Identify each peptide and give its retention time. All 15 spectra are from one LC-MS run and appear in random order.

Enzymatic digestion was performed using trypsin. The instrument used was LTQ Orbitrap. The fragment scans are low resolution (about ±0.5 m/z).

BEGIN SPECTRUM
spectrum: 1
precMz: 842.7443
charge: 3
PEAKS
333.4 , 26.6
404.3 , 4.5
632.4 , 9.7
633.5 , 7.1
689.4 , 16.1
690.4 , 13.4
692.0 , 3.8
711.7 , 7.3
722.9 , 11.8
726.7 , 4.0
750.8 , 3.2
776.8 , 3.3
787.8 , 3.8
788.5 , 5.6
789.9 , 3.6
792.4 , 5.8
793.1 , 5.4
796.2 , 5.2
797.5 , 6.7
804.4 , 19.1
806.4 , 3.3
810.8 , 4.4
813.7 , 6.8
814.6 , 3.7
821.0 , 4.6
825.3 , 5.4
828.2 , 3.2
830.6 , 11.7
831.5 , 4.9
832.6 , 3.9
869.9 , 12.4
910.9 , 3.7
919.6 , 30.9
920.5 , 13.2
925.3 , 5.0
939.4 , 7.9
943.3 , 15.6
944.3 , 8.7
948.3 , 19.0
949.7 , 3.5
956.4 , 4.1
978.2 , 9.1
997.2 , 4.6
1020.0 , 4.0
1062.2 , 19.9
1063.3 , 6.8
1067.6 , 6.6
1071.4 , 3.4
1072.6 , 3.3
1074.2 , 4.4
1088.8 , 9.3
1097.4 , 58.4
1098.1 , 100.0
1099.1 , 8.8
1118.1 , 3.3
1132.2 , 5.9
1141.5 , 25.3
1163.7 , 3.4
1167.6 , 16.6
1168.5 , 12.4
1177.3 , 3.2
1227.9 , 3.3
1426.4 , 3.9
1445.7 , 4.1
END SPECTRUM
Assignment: AILSGEGDSLPEGAFYMVGDLASAR [0.99]
Fragment ions:
b22²⁺	1097.4
y9 or b18²⁺	919.6
y3	333.4
b23²⁺	1141.5
b21²⁺	1062.2
b16²⁺	804.4
b19²⁺	948.3
b24-H2O²⁺	1167.6
y7	689.4
b10	943.3
b17²⁺	869.9
b15²⁺	722.9
b9	830.6
y6	632.4
b22-H2O²⁺	1088.8
b10 isotope	944.3
b23-H2O²⁺	1132.2
y15²⁺	792.4
y8	788.5
b9 isotope	831.5
y4	404.3
Elution time: 28.2 minutes

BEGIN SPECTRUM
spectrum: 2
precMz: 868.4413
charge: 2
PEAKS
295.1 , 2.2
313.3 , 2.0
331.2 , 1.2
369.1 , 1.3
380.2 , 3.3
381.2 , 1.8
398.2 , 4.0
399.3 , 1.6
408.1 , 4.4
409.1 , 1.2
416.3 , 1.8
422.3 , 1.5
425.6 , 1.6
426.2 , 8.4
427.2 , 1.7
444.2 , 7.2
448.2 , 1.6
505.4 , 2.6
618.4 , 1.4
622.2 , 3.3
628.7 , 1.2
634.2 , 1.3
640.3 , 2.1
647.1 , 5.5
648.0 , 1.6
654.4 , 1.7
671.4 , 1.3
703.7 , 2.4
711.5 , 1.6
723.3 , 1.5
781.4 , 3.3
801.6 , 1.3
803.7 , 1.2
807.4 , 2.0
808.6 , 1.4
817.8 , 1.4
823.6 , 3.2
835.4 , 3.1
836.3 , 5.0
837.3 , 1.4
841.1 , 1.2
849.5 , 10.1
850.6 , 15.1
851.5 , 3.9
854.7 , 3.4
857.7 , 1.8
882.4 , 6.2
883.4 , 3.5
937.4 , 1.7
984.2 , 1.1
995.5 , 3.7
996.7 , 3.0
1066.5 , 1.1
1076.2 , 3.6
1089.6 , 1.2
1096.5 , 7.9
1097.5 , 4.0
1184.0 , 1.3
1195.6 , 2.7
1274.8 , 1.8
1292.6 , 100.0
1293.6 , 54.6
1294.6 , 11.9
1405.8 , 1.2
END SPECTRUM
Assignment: EGGSIPVTLTFEEATGK [0.99]
Fragment ions:
y12	1292.6
y12 isotope	1293.6
b5-H2O	426.2
y10	1096.5
b5	444.2
y8	882.4
y12²⁺	647.1
b9-H2O	836.3
y10 isotope	1097.5
y9	995.5
y8 isotope	883.4
b7-H2O	622.2
y7	781.4
y11	1195.6
y5	505.4
y13²⁺	703.7
b7	640.3
b5-H2O isotope	427.2
b9-H2O isotope	837.3
Elution time: 21.1 minutes

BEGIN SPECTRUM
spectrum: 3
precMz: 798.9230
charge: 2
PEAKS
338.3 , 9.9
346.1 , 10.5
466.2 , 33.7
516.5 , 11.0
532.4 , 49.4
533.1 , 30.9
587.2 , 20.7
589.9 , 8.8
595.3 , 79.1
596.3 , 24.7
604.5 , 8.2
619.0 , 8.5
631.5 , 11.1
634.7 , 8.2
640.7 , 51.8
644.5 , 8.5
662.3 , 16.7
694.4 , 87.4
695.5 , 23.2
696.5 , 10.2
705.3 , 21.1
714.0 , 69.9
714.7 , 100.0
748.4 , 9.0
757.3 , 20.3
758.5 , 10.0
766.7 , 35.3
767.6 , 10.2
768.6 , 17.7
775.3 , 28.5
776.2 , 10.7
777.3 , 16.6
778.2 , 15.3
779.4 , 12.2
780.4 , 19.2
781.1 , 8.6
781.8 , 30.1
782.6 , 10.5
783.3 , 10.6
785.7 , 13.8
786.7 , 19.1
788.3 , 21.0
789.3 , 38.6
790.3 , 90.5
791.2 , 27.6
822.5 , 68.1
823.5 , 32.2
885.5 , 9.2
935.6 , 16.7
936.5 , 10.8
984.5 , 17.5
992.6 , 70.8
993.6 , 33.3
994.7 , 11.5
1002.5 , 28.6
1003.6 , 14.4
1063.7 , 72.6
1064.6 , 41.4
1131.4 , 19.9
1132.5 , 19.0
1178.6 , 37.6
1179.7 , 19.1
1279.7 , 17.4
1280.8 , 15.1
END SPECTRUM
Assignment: AVFTDAGLKVEQYR [0.99]
Fragment ions:
prec-H2O²⁺	790.3
y5	694.4
y4	595.3
y9	1063.7
y8	992.6
y12²⁺	714.0
y6	822.5
y11²⁺	640.7
y9²⁺	532.4
y9 isotope	1064.6
y10	1178.6
y3	466.2
y8 isotope	993.6
y6 isotope	823.5
b10	1002.5
b8	775.3
y4 isotope	596.3
y5 isotope	695.5
b8-H2O	757.3
y10 isotope	1179.7
b10-H2O	984.5
y11	1279.7
y7	935.6
b7	662.3
y11 isotope	1280.8
b10 isotope	1003.6
y7 isotope	936.5
b8 isotope	776.2
b8-H2O isotope	758.5
y2	338.3
b9-H2O	885.5
y10²⁺	589.9
Elution time: 15.1 minutes

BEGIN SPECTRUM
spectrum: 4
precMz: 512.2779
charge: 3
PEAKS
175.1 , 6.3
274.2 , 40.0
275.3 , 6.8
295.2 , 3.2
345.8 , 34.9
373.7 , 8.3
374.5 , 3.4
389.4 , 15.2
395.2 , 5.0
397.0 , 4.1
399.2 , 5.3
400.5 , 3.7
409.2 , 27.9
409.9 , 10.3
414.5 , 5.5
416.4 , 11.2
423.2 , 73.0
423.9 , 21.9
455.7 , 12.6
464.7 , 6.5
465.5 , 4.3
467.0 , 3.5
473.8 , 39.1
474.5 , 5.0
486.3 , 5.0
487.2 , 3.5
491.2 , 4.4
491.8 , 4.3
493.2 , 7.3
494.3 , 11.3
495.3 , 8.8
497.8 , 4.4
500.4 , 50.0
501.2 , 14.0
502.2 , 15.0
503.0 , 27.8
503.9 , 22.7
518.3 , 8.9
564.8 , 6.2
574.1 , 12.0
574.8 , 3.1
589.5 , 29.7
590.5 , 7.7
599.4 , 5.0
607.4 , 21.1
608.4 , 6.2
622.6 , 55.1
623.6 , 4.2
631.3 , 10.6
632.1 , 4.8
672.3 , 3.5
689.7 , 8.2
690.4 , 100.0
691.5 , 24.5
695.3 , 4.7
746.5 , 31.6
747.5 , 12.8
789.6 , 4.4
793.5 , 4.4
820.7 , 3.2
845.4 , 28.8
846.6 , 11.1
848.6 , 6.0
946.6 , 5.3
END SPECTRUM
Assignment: KGVSINFVTAEDVR [0.99]
Fragment ions:
y6	690.4
b8²⁺	423.2
b12-H2O²⁺	622.6
b10-H2O²⁺ or y4-H2O	500.4
y2	274.2
b9²⁺	473.8
y6²⁺	345.8
b7	746.5
y5	589.5
b8	845.4
y6 isotope	691.5
y3	389.4
b7 isotope	747.5
b11²⁺	574.1
b8 isotope	846.6
b12²⁺	631.3
y4	518.3
b7²⁺	373.7
y5 isotope	590.5
y1	175.1
b9	946.6
b6	599.4
y7²⁺	395.2
y7	789.6
y5²⁺	295.2
Elution time: 15.3 minutes

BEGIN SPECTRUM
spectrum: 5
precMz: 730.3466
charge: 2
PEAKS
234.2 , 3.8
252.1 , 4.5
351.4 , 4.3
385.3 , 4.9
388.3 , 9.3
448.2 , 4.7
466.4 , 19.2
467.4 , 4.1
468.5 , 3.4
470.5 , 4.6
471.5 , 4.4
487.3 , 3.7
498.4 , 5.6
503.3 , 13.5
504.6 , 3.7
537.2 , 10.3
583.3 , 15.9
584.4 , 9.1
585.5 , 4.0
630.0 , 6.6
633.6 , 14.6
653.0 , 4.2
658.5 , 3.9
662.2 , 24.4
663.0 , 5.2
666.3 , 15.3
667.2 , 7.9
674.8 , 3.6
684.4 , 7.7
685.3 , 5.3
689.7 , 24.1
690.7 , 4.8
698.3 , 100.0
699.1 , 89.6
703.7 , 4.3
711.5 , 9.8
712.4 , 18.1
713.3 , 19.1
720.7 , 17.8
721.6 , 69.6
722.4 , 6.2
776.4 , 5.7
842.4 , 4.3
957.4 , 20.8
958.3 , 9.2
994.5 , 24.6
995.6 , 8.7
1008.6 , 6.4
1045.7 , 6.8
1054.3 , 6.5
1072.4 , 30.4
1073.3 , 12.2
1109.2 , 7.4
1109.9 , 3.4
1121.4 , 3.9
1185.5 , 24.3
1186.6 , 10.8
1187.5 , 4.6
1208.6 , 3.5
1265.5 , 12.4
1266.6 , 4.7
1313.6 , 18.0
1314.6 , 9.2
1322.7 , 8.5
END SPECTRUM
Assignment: HGGVDAM[+15.9949]SADDLKK [0.99]
Fragment ions:
prec-H2O²⁺	721.6
b11	1072.4
y9	994.5
b12	1185.5
b10	957.4
b13	1313.6
b7-H2O	666.3
y12²⁺	633.6
y4	503.3
y12	1265.5
b11 isotope	1073.3
b12 isotope	1186.6
b6	537.2
y3	388.3
b13 isotope	1314.6
b10 isotope	958.3
y9 isotope	995.6
y13	1322.7
b7-H2O isotope	667.2
b7	684.4
b11-H2O	1054.3
y7	776.4
y12 isotope	1266.6
b5-H2O	448.2
b3	252.1
b9	842.4
b3-H2O	234.2
y11	1208.6
Elution time: 6.0 minutes

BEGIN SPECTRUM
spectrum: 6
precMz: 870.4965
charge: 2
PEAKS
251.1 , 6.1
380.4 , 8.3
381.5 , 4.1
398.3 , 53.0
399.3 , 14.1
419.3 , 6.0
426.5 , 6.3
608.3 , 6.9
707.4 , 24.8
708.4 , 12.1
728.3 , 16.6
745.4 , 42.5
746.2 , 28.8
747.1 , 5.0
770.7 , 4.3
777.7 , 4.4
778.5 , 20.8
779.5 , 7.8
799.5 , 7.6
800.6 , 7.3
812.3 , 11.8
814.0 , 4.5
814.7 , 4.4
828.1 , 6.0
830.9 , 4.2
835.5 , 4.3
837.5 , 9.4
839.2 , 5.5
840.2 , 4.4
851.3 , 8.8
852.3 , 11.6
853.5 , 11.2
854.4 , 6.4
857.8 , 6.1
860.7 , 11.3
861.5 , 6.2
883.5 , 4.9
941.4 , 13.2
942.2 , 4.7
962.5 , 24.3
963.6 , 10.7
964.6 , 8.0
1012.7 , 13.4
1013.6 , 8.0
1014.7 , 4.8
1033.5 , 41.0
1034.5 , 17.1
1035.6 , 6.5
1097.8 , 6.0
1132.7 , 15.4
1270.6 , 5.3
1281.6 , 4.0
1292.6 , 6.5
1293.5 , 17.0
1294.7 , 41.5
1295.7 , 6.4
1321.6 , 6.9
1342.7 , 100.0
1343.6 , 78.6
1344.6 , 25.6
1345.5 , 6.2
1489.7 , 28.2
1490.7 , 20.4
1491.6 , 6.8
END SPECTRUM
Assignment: IHFPLVAYAPVISANK [0.99]
Fragment ions:
y13	1342.7
y13 isotope	1343.6
b3	398.3
y14²⁺	745.4
y10	1033.5
y14	1489.7
b6	707.4
y9	962.5
b7	778.5
y14 isotope	1490.7
y10 isotope	1034.5
y7	728.3
y11	1132.7
b3 isotope	399.3
b9	1012.7
b8	941.4
b6 isotope	708.4
y9 isotope	963.6
b9 isotope	1013.6
b7 isotope	779.5
y8	799.5
b12	1321.6
b5	608.3
b2	251.1
y4	419.3
b8 isotope	942.2
y15²⁺	814.0
Elution time: 21.3 minutes

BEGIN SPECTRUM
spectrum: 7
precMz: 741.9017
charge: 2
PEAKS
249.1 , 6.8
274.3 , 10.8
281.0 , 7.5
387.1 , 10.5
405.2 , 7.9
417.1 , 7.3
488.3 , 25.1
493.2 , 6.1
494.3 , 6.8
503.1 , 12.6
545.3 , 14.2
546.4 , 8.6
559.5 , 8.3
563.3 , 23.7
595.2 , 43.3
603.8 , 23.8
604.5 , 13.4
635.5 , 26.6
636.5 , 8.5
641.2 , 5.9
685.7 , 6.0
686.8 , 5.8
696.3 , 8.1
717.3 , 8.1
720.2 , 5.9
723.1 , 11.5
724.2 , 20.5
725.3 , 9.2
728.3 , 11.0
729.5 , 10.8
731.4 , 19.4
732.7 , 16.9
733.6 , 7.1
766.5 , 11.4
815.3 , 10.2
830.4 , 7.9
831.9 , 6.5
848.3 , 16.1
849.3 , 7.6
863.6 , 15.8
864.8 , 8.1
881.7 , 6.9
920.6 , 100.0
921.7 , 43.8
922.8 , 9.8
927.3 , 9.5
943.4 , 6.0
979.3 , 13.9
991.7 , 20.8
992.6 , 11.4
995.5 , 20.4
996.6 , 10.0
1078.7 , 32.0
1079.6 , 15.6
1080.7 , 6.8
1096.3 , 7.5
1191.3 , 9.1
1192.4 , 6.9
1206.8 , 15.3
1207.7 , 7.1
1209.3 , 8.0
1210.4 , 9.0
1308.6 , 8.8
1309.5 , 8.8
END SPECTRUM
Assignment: YIQSAGDIFTIVR [0.99]
Fragment ions:
y8	920.6
y8 isotope	921.7
y11-H2O²⁺	595.2
y10	1078.7
y5	635.5
y4	488.3
y11²⁺	603.8
b5	563.3
y9	991.7
b9	995.5
y7	863.6
y11	1206.8
b5-H2O	545.3
y9 isotope	992.6
y2	274.3
b9 isotope	996.6
y5 isotope	636.5
y7 isotope	864.8
b3	405.2
b8-H2O	830.4
y11 isotope	1207.7
a2	249.1
Elution time: 22.6 minutes

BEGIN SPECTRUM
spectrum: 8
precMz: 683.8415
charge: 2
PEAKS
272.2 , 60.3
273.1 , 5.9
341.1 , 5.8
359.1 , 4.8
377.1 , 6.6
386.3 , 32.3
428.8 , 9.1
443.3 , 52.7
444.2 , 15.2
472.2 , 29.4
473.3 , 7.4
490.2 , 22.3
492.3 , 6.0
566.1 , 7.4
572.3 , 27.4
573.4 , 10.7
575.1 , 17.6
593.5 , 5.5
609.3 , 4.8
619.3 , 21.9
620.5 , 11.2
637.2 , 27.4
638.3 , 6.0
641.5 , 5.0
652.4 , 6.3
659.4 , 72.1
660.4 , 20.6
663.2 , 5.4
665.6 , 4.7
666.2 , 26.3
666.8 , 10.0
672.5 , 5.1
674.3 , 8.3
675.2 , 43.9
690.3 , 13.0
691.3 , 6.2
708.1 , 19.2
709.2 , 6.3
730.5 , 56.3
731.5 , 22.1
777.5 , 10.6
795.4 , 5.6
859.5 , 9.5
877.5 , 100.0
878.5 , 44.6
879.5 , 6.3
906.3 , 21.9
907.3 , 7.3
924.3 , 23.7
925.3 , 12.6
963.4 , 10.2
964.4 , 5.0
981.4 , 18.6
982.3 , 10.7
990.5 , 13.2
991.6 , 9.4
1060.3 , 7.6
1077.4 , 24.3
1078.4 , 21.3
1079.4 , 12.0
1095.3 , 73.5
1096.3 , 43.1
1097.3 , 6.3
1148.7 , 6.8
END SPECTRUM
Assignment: AFGTLFASEGNPR [0.99]
Fragment ions:
y8	877.5
b11	1095.3
y6	659.4
y2	272.2
y7	730.5
y4	443.3
y8 isotope	878.5
prec-H2O²⁺	675.2
b11 isotope	1096.3
y3	386.3
b5-H2O	472.2
y5	572.3
b6	637.2
b11-H2O	1077.4
b9	924.3
b5	490.2
y7 isotope	731.5
b9-H2O	906.3
b6-H2O	619.3
y6 isotope	660.4
b10	981.4
y11²⁺	575.1
y4 isotope	444.2
y9	990.5
b7-H2O	690.3
b9 isotope	925.3
b6-H2O isotope	620.5
b10 isotope	982.3
y5 isotope	573.4
b8-H2O	777.5
b10-H2O	963.4
y8-H2O	859.5
y9 isotope	991.6
b5-H2O isotope	473.3
b9-H2O isotope	907.3
y11	1148.7
b4	377.1
b7-H2O isotope	691.3
b6 isotope	638.3
b8	795.4
y6-H2O	641.5
b10-H2O isotope	964.4
b4-H2O	359.1
a6	609.3
Elution time: 17.8 minutes

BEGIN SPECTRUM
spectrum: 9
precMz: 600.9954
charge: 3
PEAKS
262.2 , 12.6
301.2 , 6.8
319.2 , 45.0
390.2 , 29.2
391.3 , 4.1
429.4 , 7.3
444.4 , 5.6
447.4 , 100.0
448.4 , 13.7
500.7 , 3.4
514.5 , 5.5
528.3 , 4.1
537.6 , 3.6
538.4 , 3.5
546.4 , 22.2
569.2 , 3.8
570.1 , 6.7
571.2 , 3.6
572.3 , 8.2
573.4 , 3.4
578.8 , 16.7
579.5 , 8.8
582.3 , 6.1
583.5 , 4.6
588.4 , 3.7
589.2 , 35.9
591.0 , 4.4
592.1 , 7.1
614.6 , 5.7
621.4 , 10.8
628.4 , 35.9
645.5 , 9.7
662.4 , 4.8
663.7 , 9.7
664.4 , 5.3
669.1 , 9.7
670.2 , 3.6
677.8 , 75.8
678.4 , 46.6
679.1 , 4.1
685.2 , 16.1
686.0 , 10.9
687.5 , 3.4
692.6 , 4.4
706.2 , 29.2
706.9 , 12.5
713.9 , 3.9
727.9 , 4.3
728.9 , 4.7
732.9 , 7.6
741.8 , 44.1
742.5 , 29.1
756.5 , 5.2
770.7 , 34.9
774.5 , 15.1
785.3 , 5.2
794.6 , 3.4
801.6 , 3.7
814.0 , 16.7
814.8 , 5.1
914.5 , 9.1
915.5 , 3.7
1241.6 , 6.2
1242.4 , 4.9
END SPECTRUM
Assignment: LTKEDIDIVEVVGAGSR [0.98]
Fragment ions:
y5	447.4
b12²⁺	677.8
y3	319.2
b14²⁺	741.8
b11²⁺	628.4
b15²⁺	770.7
y4	390.2
b13²⁺	706.2
y6	546.4
b16²⁺	814.0
b10²⁺	578.8
y8	774.5
y5 isotope	448.4
y2	262.2
b12-H2O²⁺	669.1
y7	645.5
y3-H2O	301.2
b9²⁺	514.5
y6-H2O	528.3
y4 isotope	391.3
Elution time: 19.9 minutes

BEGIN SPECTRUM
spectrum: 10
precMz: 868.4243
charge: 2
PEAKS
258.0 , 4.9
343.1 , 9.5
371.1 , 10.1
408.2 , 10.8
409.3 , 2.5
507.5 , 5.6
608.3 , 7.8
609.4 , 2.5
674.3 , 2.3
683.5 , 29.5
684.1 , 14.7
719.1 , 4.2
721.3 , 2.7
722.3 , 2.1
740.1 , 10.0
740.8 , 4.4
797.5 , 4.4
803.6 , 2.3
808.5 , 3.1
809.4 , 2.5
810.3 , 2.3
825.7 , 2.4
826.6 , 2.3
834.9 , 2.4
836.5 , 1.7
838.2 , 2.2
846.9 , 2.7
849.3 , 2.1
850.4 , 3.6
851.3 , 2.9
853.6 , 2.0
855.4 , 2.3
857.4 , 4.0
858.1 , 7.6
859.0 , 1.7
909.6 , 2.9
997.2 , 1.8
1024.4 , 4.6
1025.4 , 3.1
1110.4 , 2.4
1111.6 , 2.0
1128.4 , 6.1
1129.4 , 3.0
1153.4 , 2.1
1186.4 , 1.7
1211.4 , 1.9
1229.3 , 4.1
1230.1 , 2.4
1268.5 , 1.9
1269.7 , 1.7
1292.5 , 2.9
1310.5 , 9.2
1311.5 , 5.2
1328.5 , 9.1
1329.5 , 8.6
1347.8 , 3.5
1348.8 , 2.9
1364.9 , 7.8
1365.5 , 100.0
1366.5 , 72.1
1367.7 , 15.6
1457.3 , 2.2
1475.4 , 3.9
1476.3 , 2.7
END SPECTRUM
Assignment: AADIPDEDTSLTVFNK [0.99]
Fragment ions:
y12	1365.5
y12 isotope	1366.5
y12²⁺	683.5
y3	408.2
b4	371.1
y13²⁺	740.1
a4	343.1
b13-H2O	1310.5
b13	1328.5
b13 isotope	1329.5
y5	608.3
b11	1128.4
b13-H2O isotope	1311.5
b3	258.0
y9	1024.4
y14²⁺	797.5
y7	808.5
y9 isotope	1025.4
b11 isotope	1129.4
y6	721.3
y5 isotope	609.4
y3 isotope	409.3
b11-H2O	1110.4
y10	1153.4
b12-H2O	1211.4
y11	1268.5
y11 isotope	1269.7
Elution time: 19.1 minutes

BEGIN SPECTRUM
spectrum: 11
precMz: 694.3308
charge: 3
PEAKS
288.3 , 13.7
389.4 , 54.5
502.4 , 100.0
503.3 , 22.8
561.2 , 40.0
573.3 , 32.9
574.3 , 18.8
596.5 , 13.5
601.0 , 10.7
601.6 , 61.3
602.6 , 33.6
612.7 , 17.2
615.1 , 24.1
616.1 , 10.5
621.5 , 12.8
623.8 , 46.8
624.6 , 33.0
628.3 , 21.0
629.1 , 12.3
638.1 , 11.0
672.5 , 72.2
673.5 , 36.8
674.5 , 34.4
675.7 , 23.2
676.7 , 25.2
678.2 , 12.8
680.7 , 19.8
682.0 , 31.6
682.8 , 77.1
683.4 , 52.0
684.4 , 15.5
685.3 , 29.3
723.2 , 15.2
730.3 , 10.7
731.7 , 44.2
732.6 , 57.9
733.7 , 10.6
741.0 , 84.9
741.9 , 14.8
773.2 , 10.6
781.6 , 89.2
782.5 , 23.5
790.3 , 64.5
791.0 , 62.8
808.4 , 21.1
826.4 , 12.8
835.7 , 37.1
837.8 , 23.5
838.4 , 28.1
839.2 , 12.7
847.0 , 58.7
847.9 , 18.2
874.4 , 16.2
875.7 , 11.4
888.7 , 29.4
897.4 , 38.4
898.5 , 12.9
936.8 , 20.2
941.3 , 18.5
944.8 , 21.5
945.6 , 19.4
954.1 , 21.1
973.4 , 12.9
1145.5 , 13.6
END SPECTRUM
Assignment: VDREDEENGDSYAVITLR [0.99]
Fragment ions:
y4	502.4
b14-H2O²⁺	781.6
b13²⁺	741.0
y6	672.5
b14²⁺	790.3
y5	601.6
b15²⁺	847.0
y3	389.4
b11²⁺	623.8
b16²⁺	897.4
y7	835.7
y6 isotope	673.5
b16-H2O²⁺	888.7
y4 isotope	503.3
b17²⁺	954.1
y2	288.3
Elution time: 16.3 minutes

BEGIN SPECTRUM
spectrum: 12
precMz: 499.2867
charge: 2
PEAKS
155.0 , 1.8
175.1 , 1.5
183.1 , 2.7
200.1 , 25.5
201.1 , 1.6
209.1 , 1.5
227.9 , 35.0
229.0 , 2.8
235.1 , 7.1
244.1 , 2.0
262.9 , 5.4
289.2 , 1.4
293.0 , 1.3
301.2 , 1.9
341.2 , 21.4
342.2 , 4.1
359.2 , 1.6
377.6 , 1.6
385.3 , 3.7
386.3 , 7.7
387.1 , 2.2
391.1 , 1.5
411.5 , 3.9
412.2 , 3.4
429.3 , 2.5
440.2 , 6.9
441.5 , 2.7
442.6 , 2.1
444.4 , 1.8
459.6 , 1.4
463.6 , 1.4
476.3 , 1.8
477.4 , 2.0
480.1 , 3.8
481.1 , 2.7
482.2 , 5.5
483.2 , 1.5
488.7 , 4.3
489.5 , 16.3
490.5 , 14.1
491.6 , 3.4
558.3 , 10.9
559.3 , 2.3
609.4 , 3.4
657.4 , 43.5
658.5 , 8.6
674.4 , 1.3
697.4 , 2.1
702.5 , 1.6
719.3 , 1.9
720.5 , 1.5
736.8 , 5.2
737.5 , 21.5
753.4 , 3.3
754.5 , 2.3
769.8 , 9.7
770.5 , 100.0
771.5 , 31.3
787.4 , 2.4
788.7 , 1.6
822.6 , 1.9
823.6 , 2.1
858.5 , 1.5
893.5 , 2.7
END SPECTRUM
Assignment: NILVEQGPK [0.99]
Fragment ions:
y7	770.5
y6	657.4
b2	227.9
y7 isotope	771.5
a2	200.1
b7-NH3	737.5
b3	341.2
y5	558.3
y6 isotope	658.5
b4	440.2
y7-NH3	753.4
y4	429.3
y5 isotope	559.3
b6	697.4
Elution time: 10.3 minutes

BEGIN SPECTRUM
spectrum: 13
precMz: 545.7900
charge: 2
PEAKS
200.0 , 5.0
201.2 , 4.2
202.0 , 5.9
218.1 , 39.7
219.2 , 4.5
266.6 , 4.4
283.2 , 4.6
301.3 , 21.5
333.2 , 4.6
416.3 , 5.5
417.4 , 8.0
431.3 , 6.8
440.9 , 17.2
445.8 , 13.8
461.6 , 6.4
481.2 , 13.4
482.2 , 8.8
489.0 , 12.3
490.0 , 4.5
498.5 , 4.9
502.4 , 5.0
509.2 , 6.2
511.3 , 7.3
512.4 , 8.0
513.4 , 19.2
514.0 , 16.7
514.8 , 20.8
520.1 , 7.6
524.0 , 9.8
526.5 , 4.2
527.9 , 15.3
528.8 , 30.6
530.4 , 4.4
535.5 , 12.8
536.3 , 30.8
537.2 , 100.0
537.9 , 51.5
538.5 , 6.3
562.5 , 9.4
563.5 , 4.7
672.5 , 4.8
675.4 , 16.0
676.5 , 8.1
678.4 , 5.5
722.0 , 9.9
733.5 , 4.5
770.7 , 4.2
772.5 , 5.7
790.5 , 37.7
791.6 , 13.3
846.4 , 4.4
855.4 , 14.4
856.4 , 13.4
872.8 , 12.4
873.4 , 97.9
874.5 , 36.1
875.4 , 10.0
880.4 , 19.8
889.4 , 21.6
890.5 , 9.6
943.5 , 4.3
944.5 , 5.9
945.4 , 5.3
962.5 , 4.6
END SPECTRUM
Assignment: NSVDITKDAK [0.99]
Fragment ions:
prec-H2O²⁺	537.2
b8	873.4
y2	218.1
y7	790.5
b8 isotope	874.5
y8	889.4
b3	301.3
y6	675.4
b8-H2O	855.4
y7 isotope	791.6
y9²⁺	489.0
y8 isotope	890.5
y6 isotope	676.5
b5-H2O	511.3
b9	944.5
b2	202.0
y7-H2O	772.5
b4	416.3
y3	333.2
b3-H2O	283.2
Elution time: 6.5 minutes

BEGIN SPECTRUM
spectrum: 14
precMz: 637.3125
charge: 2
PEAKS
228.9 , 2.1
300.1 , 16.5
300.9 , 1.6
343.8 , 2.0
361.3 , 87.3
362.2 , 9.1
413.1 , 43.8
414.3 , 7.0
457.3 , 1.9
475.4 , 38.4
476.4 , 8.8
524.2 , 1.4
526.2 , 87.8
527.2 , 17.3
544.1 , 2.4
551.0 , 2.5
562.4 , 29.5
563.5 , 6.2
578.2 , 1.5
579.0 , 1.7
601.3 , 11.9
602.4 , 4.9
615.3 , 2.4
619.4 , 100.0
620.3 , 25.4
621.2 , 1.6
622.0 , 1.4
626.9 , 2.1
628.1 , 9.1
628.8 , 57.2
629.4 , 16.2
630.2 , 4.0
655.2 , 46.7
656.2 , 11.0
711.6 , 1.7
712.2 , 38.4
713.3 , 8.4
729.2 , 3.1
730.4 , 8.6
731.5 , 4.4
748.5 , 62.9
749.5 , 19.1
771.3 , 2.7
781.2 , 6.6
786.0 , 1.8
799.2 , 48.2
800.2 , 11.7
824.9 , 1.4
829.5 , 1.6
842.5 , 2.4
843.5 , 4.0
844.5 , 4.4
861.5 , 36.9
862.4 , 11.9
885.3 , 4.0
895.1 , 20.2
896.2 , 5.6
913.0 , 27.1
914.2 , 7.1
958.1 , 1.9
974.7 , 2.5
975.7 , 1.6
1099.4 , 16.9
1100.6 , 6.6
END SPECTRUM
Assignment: [+42.0106]-GEALIEGSNWR [0.99]
Fragment ions:
y5	619.4
b5	526.2
y2	361.3
y6	748.5
b8	799.2
b6	655.2
b4	413.1
b7	712.2
y3	475.4
y7	861.5
y4	562.4
y5 isotope	620.3
y6 isotope	749.5
b5 isotope	527.2
b10	1099.4
b3	300.1
y5-H2O	601.3
y7 isotope	862.4
b8 isotope	800.2
b6 isotope	656.2
prec-H2O²⁺	628.1
y2 isotope	362.2
y3 isotope	476.4
y6-H2O	730.4
b7 isotope	713.3
b4 isotope	414.3
b10 isotope	1100.6
b8-H2O	781.2
y4 isotope	563.5
y5-H2O isotope	602.4
y6-H2O isotope	731.5
a9	885.3
y7-H2O	843.5
a8	771.3
y4-H2O	544.1
b2	228.9
Elution time: 23.2 minutes

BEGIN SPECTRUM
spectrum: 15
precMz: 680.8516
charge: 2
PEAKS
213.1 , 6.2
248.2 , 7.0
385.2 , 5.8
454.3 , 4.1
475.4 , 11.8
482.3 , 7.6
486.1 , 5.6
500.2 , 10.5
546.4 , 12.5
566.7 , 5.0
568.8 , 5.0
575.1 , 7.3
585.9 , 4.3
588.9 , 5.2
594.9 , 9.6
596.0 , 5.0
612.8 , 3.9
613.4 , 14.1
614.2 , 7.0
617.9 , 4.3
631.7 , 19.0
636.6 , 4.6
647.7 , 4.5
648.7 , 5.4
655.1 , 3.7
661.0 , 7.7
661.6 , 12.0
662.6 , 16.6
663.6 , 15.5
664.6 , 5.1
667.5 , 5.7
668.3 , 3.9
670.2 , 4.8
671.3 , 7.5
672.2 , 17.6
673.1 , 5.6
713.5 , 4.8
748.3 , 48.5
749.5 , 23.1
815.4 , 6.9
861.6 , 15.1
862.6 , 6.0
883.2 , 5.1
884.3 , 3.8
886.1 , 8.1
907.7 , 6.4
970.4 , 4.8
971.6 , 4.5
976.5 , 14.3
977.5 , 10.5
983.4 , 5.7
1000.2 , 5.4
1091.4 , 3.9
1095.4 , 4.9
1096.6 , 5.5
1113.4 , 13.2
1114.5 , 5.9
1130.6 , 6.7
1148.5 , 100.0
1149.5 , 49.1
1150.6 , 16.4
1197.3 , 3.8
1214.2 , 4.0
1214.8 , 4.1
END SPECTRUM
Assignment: VIGDDLSDANITK [0.99]
Fragment ions:
y11	1148.5
y11 isotope	1149.5
y7	748.3
y7 isotope	749.5
y12²⁺	631.7
prec-H2O²⁺	672.2
y8	861.6
y9	976.5
b6	613.4
b11	1113.4
y5	546.4
y6	661.6
y4	475.4
b5	500.2
y9 isotope	977.5
b5-H2O	482.3
y2	248.2
b6 isotope	614.2
b8	815.4
y11-H2O	1130.6
b2	213.1
y8 isotope	862.6
b11 isotope	1114.5
b4	385.2
b10-NH3	983.4
b11-NH3	1096.6
y10	1091.4
Elution time: 14.8 minutes